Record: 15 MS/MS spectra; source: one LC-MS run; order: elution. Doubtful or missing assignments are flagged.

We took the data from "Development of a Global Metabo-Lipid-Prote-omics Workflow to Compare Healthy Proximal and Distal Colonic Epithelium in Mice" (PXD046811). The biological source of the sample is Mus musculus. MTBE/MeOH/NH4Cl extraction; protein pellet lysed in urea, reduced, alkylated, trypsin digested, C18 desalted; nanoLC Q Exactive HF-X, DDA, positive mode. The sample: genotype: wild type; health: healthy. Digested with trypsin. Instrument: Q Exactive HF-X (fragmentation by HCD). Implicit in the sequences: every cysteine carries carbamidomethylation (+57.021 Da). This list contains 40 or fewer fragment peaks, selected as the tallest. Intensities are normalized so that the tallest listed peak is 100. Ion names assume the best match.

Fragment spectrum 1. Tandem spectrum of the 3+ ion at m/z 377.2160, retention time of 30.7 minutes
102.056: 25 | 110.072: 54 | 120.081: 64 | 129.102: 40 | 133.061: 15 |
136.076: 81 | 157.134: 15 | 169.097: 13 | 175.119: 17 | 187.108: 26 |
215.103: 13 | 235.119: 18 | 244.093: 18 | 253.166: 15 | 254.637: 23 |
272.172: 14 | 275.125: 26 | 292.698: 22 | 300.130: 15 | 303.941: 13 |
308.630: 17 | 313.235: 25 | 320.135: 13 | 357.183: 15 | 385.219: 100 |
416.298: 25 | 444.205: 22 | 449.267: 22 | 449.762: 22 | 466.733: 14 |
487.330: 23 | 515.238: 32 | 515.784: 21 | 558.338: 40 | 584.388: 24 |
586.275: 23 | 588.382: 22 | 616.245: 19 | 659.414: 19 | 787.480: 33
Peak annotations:
416.298 → y_3+
487.330 → y_4+
588.382 → y_5+
659.414 → y_6+
787.480 → y_8+
515.784 → y_10++
215.103 → b_2+
129.102 → y_1-H2O+
449.267 → y_9-H2O++
449.762 → y_9-NH3++
187.108 → a_2+
Proposed peptide: VDQGAATALRK
Posterior probability: 99%
Calculated mass: 1128.6251 Da; Backbone bonds with an ion: 7 of 10; From protein: Golgin subfamily A member 5 (Golga5, Q9QYE6)
Likely also present: IRDPHGPFAACHK, 4+, precursor 377.19. Ions: b_3+ 385.219, y_3+ 444.205, y_4+ 515.238, y_5+ 586.275

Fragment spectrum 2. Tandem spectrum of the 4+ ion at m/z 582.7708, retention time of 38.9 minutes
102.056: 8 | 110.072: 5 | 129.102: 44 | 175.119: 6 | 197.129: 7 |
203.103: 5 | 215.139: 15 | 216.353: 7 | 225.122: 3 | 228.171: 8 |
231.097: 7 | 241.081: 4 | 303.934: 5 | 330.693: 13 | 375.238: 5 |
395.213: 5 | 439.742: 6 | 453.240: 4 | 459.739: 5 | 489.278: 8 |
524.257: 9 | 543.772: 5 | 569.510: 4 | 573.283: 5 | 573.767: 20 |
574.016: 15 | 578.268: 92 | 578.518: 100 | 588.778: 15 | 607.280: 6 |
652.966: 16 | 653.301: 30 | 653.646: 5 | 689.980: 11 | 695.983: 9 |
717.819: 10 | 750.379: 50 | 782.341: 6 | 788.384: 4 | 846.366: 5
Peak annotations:
175.119 → y_1+
375.238 → y_3+
330.693 → y_5++
395.213 → y_6++
459.739 → y_7++
524.257 → y_8++
588.778 → y_9++
653.301 → y_10++
717.819 → y_11++
782.341 → y_12++
846.366 → y_13++
607.280 → y_14+++
652.966 → y_15+++
695.983 → y_16+++
225.122 → b_2-H2O+
102.056 → a_1+
215.139 → a_2+
578.268 → precursor-H2O++++
578.518 → precursor-NH3++++
110.072 → imm. H
Proposed peptide: ELEHKQEEEEEEEERLSR
Posterior probability: 99%
Calculated mass: 2327.0513 Da; Backbone bonds with an ion: 14 of 17; From protein: Chromogranin-A (Chga, P26339)

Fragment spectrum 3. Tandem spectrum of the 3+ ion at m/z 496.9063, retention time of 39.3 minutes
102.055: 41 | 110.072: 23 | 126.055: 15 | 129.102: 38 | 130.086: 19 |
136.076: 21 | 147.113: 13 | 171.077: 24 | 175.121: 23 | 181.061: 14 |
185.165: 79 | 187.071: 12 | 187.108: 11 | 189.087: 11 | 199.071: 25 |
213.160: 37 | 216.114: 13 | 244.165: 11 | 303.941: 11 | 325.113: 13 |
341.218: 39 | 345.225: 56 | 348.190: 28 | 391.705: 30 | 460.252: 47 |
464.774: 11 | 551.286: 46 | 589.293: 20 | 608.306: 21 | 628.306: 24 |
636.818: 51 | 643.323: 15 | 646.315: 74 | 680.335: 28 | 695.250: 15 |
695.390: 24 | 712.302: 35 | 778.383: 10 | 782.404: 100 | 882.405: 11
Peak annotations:
175.121 → y_1+
345.225 → y_3+
460.252 → y_4+
589.293 → y_5+
646.315 → y_6+
551.286 → y_10++
608.306 → y_11++
636.818 → y_12++
680.335 → y_13++
628.306 → y_6-H2O+
199.071 → b_2-H2O+
712.302 → b_7-H2O+
882.405 → b_9-H2O+
102.055 → a_1+
189.087 → a_2+
187.071 → internal-GE
Proposed peptide: ESGNGRELGEDGLR
Posterior probability: 99%
Calculated mass: 1487.6964 Da; Backbone bonds with an ion: 9 of 13; From protein: Aldehyde dehydrogenase X, mitochondrial (Aldh1b1, Q9CZS1)

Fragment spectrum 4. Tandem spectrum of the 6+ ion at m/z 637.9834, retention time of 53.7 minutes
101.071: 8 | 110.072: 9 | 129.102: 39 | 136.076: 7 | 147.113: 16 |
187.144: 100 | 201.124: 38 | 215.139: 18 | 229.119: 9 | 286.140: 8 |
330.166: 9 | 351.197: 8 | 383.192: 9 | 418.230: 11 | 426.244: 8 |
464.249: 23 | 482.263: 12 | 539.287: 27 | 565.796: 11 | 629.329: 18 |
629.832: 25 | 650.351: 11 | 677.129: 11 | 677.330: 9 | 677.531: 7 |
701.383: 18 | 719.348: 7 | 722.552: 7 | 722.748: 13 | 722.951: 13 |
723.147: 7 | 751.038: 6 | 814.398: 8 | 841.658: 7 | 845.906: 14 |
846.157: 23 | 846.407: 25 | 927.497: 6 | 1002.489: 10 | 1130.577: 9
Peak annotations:
147.113 → y_1+
418.230 → y_4+
701.383 → y_7+
351.197 → y_7++
650.351 → y_13++
751.038 → y_22+++
215.139 → b_2+
330.166 → b_3+
129.102 → y_1-H2O+
482.263 → b_5-H2O+
187.144 → a_2+
286.140 → internal-DLG
101.071 → imm. Q
110.072 → imm. H
136.076 → imm. Y
Proposed peptide: TIDLGAAAHYTGDKASPDQNASTHTPQSSAKPSVPSSK
Posterior probability: 60%

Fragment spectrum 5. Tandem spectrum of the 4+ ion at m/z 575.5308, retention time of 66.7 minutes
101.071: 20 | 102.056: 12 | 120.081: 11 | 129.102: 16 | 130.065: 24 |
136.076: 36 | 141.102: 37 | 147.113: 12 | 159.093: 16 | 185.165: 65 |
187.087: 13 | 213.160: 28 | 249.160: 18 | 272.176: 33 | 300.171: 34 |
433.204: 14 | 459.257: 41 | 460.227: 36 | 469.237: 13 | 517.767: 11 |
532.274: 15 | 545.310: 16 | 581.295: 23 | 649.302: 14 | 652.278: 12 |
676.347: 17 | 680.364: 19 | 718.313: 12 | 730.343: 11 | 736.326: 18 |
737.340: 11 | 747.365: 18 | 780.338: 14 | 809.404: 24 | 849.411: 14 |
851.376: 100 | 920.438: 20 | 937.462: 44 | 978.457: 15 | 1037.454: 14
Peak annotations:
147.113 → y_1+
459.257 → y_5+
737.340 → y_7+
517.767 → b_9++
129.102 → y_1-H2O+
101.071 → imm. Q
136.076 → imm. Y
159.093 → imm. W
Proposed peptide: DIKHDPSLQPWSASYDPGSAK
Posterior probability: 60%
Likely also present: LVQEVTDFAK, 2+, precursor 575.31. Ions: b_2+ 213.160, y_5+ 581.295, y_6+ 680.364, y_7+ 809.404, y_8+ 937.462

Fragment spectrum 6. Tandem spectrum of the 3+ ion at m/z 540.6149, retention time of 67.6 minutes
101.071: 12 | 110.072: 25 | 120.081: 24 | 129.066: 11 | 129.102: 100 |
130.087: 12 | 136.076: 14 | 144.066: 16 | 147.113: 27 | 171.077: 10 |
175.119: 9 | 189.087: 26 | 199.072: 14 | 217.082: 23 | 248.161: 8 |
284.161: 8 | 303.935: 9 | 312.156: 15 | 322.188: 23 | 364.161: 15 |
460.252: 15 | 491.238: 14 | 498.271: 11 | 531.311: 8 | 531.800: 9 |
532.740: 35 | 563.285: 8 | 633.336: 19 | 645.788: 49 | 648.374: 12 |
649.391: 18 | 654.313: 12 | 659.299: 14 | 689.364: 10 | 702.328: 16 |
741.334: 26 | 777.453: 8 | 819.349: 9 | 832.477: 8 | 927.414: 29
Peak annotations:
147.113 → y_1+
649.391 → y_5+
777.453 → y_6+
129.066 → b_2+
659.299 → b_7+
129.102 → y_1-H2O+
130.087 → y_1-NH3+
101.071 → a_2+
120.081 → imm. F
Proposed peptide: AGSEKADPSQFELLK
Posterior probability: 90%
Calculated mass: 1618.8203 Da; Backbone bonds with an ion: 5 of 14; From protein: Ribosomal protein S6 kinase alpha-1 (Rps6ka1, P18653)

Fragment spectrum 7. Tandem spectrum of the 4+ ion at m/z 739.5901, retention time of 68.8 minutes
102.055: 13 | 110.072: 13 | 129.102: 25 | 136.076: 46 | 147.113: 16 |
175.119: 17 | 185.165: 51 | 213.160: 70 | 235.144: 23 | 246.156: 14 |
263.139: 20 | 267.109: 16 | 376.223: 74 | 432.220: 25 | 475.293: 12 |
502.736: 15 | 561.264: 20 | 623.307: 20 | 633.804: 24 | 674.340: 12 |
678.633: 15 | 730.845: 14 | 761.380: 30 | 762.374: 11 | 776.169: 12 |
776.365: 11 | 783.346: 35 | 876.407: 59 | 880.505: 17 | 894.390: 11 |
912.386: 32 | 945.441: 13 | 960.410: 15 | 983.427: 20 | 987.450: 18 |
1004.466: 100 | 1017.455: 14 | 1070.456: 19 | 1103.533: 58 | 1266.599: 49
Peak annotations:
147.113 → y_1+
783.346 → y_6+
912.386 → y_7+
983.427 → y_8+
1070.456 → y_9+
267.109 → b_2+
129.102 → y_1-H2O+
1017.455 → y_18-NH3++
102.055 → a_1+
110.072 → imm. H
136.076 → imm. Y
Proposed peptide: EHTSHLEAELEKHMAAASAECQNYAK
Posterior probability: 90%
Calculated mass: 2954.3287 Da; Backbone bonds with an ion: 6 of 25; From protein: Ribosome-binding protein 1 (Rrbp1, Q99PL5)
Likely also present: VLYVQDSLEGEAR, 2+, precursor 739.88. Ions: y_1+ 175.119, b_2+ 213.160, y_2+ 246.156, b_3+ 376.223, y_4+ 432.220, b_4+ 475.293, y_5+ 561.264, y_7+ 761.380, y_8+ 876.407, y_9+ 1004.466, y_10+ 1103.533, y_11+ 1266.599

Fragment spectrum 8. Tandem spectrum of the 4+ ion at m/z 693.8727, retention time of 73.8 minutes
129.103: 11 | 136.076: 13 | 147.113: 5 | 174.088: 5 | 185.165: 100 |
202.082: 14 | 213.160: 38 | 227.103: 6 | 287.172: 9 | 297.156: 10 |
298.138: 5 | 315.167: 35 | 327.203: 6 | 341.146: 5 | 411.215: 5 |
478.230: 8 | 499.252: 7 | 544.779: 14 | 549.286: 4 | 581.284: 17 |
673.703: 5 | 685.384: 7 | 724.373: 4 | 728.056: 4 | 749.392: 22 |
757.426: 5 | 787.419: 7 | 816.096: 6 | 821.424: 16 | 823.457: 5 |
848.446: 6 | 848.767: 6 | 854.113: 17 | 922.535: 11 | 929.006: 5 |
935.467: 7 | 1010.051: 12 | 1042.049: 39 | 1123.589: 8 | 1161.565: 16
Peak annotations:
147.113 → y_1+
724.373 → y_6+
821.424 → y_7+
411.215 → y_7++
935.467 → y_8+
1161.565 → y_10+
581.284 → y_10++
929.006 → y_17++
1042.049 → y_19++
1123.589 → y_20++
749.392 → y_20+++
816.096 → y_22+++
854.113 → y_23+++
213.160 → b_2+
327.203 → b_3+
129.103 → y_1-H2O+
757.426 → y_7-CH4SO+
549.286 → y_10-CH4SO++
1010.051 → y_19-CH4SO++
185.165 → a_2+
174.088 → internal-NS-CO
202.082 → internal-NS
227.103 → internal-PE
297.156 → internal-NSL-H2O
315.167 → internal-NSL
341.146 → internal-PEN
478.230 → internal-NSLY
499.252 → internal-PEGSK
136.076 → imm. Y
Proposed peptide: LVNSLYPEGSKPVKVPENPPSM(ox)VFK
Posterior probability: 90%
Calculated mass: 2771.4568 Da; Backbone bonds with an ion: 10 of 24; From protein: Transgelin (Tagln, P37804)

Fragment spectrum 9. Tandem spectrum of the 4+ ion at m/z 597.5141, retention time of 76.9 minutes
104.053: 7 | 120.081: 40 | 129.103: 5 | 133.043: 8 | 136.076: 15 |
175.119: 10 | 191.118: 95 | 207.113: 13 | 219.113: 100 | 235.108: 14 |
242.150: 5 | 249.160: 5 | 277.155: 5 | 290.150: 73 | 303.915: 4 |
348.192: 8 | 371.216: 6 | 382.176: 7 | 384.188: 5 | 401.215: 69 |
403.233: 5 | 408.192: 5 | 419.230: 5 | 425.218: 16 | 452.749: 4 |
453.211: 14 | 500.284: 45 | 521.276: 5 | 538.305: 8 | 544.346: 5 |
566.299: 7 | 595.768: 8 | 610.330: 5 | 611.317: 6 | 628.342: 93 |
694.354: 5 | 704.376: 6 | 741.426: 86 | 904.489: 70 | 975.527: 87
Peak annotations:
544.346 → y_5+
704.376 → y_6+
595.768 → b_9++
129.103 → y_1-H2O+
104.053 → imm. M
120.081 → imm. F
133.043 → imm. C(cam)
136.076 → imm. Y
Proposed peptide: DKLYHPECFMCSDCGLNLK
Posterior probability: 60%
Likely also present: AFAYLQVPER, 2+, precursor 597.32. Ions: y_1+ 175.119, b_2+ 219.113, b_3+ 290.150, y_3+ 401.215, b_4+ 453.211, y_4+ 500.284, b_5+ 566.299, y_5+ 628.342, b_6+ 694.354, y_6+ 741.426, y_7+ 904.489, y_8+ 975.527

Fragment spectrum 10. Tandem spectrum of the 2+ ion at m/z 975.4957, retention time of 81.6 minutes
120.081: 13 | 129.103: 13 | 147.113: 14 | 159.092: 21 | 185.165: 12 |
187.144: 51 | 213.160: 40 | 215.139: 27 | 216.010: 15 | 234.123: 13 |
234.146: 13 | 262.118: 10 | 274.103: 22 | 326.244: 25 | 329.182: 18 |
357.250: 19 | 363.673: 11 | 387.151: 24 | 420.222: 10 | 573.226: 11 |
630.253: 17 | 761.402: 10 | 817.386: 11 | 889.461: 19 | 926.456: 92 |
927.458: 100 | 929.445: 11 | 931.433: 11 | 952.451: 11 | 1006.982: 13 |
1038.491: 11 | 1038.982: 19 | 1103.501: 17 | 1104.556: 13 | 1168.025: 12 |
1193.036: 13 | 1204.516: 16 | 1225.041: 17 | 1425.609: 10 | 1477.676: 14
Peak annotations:
147.113 → y_1+
761.402 → y_7+
889.461 → y_9+
1104.556 → y_11+
1477.676 → y_15+
213.160 → b_2+
326.244 → b_3+
129.103 → y_1-H2O+
185.165 → a_2+
120.081 → imm. F
Proposed peptide: VLLFSDGNSQGATAEAIEK
Posterior probability: 90%
Calculated mass: 1948.9742 Da; Backbone bonds with an ion: 7 of 18; From protein: Collagen alpha-1(VI) chain (Col6a1, Q04857)

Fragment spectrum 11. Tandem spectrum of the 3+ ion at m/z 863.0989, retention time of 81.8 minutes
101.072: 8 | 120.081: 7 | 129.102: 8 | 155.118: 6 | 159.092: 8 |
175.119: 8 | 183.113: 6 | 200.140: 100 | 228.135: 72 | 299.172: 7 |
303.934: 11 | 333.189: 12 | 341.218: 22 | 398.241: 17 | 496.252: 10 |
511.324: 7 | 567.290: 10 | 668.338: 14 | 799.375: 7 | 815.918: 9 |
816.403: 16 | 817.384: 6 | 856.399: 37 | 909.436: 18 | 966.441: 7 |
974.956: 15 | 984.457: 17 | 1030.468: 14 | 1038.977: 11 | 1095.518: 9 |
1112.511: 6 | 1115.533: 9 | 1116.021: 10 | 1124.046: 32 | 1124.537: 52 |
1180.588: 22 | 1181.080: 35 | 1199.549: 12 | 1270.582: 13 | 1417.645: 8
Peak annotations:
175.119 → y_1+
333.189 → y_3+
496.252 → y_4+
567.290 → y_5+
668.338 → y_6+
799.375 → y_7+
856.399 → y_8+
984.457 → y_9+
1112.511 → y_10+
1199.549 → y_11+
1270.582 → y_12+
1417.645 → y_13+
909.436 → y_17++
974.956 → y_18++
1038.977 → y_19++
1095.518 → y_20++
1124.046 → y_21++
1180.588 → y_22++
228.135 → b_2+
341.218 → b_3+
398.241 → b_4+
511.324 → b_5+
966.441 → y_9-H2O+
1030.468 → y_19-NH3++
1115.533 → y_21-NH3++
200.140 → a_2+
299.172 → internal-GLQ
101.072 → imm. Q
120.081 → imm. F
1124.537 → y_21++ 13C
1181.080 → y_22++ 13C
Proposed peptide: NIIGLQMGTNKFASQQGMTAYGTR
Posterior probability: 99%
Calculated mass: 2586.2683 Da; Backbone bonds with an ion: 18 of 23; From protein: Calponin-1 (Cnn1, Q08091)

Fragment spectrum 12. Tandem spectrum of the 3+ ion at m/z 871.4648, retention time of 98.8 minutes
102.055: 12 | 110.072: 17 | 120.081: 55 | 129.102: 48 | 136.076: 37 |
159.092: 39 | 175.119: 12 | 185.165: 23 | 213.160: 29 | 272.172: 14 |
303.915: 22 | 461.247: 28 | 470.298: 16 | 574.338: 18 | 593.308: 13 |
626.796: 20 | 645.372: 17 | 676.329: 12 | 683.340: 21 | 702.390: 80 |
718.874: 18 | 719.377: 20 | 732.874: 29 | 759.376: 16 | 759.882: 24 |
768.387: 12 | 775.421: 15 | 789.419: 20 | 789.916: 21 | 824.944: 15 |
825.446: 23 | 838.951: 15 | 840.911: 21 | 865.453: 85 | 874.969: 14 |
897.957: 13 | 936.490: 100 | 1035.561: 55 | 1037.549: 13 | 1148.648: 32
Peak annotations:
175.119 → y_1+
461.247 → y_4+
645.372 → y_6+
702.390 → y_7+
865.453 → y_8+
936.490 → y_9+
1035.561 → y_10+
1148.648 → y_11+
470.298 → b_4+
626.796 → b_10++
683.340 → b_11++
732.874 → b_12++
789.419 → b_13++
838.951 → b_14++
185.165 → internal-IV-CO
213.160 → internal-IV
102.055 → imm. E
136.076 → imm. Y
789.916 → b_13++ 13C
Proposed peptide: KLLDYCESKDIVLVAYGALGTQR
Posterior probability: 99%
Calculated mass: 2611.3680 Da; Backbone bonds with an ion: 11 of 22; From protein: Aldo-keto reductase family 1 member C13 (Akr1c13, Q8VC28)

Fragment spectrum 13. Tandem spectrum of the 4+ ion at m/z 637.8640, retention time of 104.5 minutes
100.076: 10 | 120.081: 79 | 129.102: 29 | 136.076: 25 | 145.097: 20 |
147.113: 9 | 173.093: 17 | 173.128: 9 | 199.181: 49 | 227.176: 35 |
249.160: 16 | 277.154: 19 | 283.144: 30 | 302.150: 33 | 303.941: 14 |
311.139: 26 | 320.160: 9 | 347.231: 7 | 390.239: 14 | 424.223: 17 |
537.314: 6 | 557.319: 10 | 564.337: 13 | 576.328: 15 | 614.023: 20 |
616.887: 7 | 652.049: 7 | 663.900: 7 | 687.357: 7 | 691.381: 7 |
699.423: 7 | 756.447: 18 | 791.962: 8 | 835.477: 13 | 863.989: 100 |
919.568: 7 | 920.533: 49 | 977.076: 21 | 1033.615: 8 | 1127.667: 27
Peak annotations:
147.113 → y_1+
347.231 → y_3+
1127.667 → y_10+
564.337 → y_10++
663.900 → y_12++
699.423 → y_13++
756.447 → y_14++
791.962 → y_15++
835.477 → y_16++
557.319 → y_16+++
863.989 → y_17++
576.328 → y_17+++
920.533 → y_18++
614.023 → y_18+++
977.076 → y_19++
1033.615 → y_20++
173.093 → b_2+
320.160 → b_3+
129.102 → y_1-H2O+
302.150 → b_3-H2O+
691.381 → b_6-H2O+
145.097 → a_2+
199.181 → internal-LL-CO
227.176 → internal-LL
249.160 → internal-YL-CO
277.154 → internal-YL
283.144 → internal-FY-CO
311.139 → internal-FY
390.239 → internal-YLL
424.223 → internal-FYL
120.081 → imm. F
136.076 → imm. Y
Proposed peptide: ATFYLLIGSANAAKPDLDKVISLK
Posterior probability: 99%
Calculated mass: 2547.4312 Da; Backbone bonds with an ion: 14 of 23

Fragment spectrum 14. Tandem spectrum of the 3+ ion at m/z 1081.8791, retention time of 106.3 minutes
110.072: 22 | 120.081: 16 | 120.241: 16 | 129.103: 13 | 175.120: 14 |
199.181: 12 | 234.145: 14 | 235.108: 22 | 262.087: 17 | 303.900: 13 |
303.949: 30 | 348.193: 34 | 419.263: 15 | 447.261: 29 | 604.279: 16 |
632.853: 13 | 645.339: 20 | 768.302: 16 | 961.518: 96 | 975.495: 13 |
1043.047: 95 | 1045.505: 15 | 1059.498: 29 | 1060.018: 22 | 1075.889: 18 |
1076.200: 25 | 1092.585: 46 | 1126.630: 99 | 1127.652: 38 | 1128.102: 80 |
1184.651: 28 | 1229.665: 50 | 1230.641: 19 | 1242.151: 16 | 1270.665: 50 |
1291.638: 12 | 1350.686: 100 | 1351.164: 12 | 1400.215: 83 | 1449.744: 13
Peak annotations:
175.120 → y_1+
645.339 → y_5+
1126.630 → y_10+
1229.665 → y_22++
262.087 → b_2+
1059.498 → b_18++
768.302 → b_6-H2O+
604.279 → b_10-H2O++
1291.638 → b_23-NH3++
1076.200 → precursor-NH3+++
110.072 → imm. H
120.081 → imm. F
Proposed peptide: TCFETFPDKVAIQLNDTHPALSIPELMR
Posterior probability: 60%

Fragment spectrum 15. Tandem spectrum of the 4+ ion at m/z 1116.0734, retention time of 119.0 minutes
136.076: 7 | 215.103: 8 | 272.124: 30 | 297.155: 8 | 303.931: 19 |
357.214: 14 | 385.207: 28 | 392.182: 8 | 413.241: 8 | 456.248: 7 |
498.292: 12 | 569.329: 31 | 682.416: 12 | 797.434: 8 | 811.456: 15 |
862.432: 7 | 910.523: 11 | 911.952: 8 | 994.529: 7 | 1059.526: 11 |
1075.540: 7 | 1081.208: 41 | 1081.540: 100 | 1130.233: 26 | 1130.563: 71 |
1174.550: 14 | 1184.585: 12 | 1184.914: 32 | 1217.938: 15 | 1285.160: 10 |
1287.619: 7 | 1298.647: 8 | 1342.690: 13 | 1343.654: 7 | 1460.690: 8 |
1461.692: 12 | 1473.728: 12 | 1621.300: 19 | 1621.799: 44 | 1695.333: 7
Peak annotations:
994.529 → y_9+
1621.300 → y_29++
1081.208 → y_29+++
1130.233 → y_30+++
1184.585 → y_31+++
215.103 → b_2+
272.124 → b_3+
385.207 → b_4+
498.292 → b_5+
569.329 → b_6+
682.416 → b_7+
811.456 → b_8+
910.523 → b_9+
357.214 → a_4+
297.155 → internal-PAQ
392.182 → internal-EVY
413.241 → internal-ALEV
136.076 → imm. Y
1081.540 → y_29+++ 13C
1130.563 → y_30+++ 13C
1184.914 → y_31+++ 13C
1621.799 → y_29++ 13C
Proposed peptide: DVGILALEVYFPAQYVDQTDLEKFNNVEAGKYTVGLGQTR
Posterior probability: 90%
Calculated mass: 4460.2540 Da; Backbone bonds with an ion: 11 of 39; From protein: Hydroxymethylglutaryl-CoA synthase, mitochondrial (Hmgcs2, P54869)